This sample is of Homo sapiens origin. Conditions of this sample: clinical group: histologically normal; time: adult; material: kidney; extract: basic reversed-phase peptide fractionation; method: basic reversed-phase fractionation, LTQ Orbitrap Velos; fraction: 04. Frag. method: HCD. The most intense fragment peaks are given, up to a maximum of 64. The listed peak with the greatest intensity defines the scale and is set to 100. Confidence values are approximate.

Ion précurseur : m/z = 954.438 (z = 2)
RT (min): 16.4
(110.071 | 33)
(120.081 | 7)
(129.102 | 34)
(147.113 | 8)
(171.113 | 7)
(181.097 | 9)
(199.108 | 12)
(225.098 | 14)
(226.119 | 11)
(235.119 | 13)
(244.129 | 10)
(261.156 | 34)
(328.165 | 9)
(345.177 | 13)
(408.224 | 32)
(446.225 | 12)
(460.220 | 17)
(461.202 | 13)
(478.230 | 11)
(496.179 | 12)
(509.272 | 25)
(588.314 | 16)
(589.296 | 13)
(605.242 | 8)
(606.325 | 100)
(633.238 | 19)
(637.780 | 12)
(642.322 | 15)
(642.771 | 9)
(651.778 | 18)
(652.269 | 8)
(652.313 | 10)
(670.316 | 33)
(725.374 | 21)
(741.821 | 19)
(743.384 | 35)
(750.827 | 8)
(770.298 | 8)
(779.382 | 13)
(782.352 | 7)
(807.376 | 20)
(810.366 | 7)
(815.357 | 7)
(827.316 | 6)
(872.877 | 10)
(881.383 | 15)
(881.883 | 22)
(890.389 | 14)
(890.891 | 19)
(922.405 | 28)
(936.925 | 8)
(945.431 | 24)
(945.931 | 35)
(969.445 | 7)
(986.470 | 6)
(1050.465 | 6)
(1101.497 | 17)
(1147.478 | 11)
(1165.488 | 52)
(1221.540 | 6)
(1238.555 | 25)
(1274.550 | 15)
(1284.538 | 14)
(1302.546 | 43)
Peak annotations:
m/z 147.11: y1
m/z 261.16: y2
m/z 408.22: y3
m/z 509.27: y4
m/z 606.33: y5
m/z 743.38: y6
m/z 986.47: y8
m/z 1101.50: y9
m/z 1238.56: y10
m/z 782.35: y13²⁺
m/z 890.39: y15²⁺
m/z 345.18: b3
m/z 446.23: b4
m/z 670.32: b6
m/z 807.38: b7
m/z 922.41: b8
m/z 1050.47: b9
m/z 1165.49: b10
m/z 1302.55: b11
m/z 651.78: b11²⁺
m/z 750.83: b13²⁺
m/z 881.38: b15²⁺
m/z 129.10: y1-H2O
m/z 244.13: y2-NH3
m/z 588.31: y5-H2O
m/z 589.30: y5-NH3
m/z 725.37: y6-H2O
m/z 969.45: y8-NH3
m/z 1221.54: y10-NH3
m/z 881.88: y15-NH3²⁺
m/z 1147.48: b10-H2O
m/z 1284.54: b11-H2O
m/z 642.77: b11-H2O²⁺
m/z 741.82: b13-H2O²⁺
m/z 815.36: b14-H2O²⁺
m/z 872.88: b15-NH3²⁺
m/z 642.32: a6
m/z 779.38: a7
m/z 1274.55: a11
m/z 945.43: precursor-H2O²⁺
m/z 945.93: precursor-NH3²⁺
m/z 171.11: int(PT-CO)
m/z 181.10: int(PT-H2O)
m/z 199.11: int(PT)
m/z 225.10: int(SH)
m/z 235.12: int(HP)
m/z 460.22: int(PTFN)
m/z 496.18: int(HDQD)
m/z 110.07: imm. H
m/z 120.08: imm. F
m/z 890.89: y15²⁺ isotope
Proposed sequence: KTDTSHHDQDHPTFNK
ID confidence: very high
Calculated mass: 1906.8558 Da
Matched intensity: 88%
Bond coverage: 13 of 15
Order not shown by the fragments: T2-D3, S5-H6